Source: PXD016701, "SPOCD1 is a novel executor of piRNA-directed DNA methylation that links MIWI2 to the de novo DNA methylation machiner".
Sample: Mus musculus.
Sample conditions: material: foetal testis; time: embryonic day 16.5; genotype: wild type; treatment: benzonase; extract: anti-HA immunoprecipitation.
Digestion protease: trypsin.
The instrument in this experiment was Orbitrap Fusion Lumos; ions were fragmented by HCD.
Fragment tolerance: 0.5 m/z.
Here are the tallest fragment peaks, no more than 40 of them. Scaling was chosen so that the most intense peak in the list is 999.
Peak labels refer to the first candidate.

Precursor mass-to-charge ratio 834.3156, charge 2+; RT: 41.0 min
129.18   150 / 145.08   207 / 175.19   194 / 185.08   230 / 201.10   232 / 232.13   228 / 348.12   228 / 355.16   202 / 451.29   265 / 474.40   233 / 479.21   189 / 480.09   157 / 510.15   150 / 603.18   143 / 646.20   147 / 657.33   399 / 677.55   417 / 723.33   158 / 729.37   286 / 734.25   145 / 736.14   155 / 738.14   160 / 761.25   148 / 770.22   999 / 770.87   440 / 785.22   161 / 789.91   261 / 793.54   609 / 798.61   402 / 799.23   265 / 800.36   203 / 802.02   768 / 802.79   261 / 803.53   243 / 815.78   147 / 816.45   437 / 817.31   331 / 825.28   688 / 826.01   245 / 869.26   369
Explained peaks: 451.29 [y4] | 869.26 [y7 +C[Carbamidomethyl]EE] | 657.33 [y10++ +C[Carbamidomethyl]FH] | 770.22 [y12++ +PE] | 798.61 [y13++ +G] | 355.16 [b4] | 799.23 [b7 +C[Carbamidomethyl]FH] | 129.18 [b2 or y1-H2O] | 761.25 [b13++ or y12-H2O++] | 825.28 [prec-H2O++]
Peptide: AGPEC[Carbamidomethyl]FHC[Carbamidomethyl]EEGC[Carbamidomethyl]SK 0.99
Calculated mass: 1666.6174 Da
Bonds covered: 5 of 13
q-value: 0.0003
Source protein: Nuclear transcription factor, X-box binding-like 1 (Nfxl1, E9Q8I7)
Organism: Mus musculus
Measured neutral mass: 1666.617 Da